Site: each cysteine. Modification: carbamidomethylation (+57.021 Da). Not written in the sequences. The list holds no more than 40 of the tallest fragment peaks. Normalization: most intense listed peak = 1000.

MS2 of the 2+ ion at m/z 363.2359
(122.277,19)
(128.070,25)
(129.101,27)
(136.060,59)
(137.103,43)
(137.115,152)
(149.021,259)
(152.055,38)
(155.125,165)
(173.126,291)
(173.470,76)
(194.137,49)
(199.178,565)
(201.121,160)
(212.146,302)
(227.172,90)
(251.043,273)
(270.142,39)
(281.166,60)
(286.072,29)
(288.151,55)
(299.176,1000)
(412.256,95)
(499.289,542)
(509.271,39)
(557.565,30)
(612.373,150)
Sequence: LLSISGK[Label:13C(6)15N(2)]
Certainty: 75%
Also possible: LLSLSGK[Label:13C(6)15N(2)] [20%]
Fragment ions for the first candidate:
155.125	y(1)
212.146	y(2)
299.176	y(3)
412.256	y(4)
499.289	y(5)
612.373	y(6)
227.172	b(2)
137.115	y(1)-H2O
194.137	y(2)-H2O
281.166	y(3)-H2O
199.178	a(2)
173.126	int(LS-CO)
201.121	int(LS)
270.142	int(SIS-H2O)
288.151	int(SIS)

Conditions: The material is from Homo sapiens. The instrument in this experiment was Orbitrap Fusion.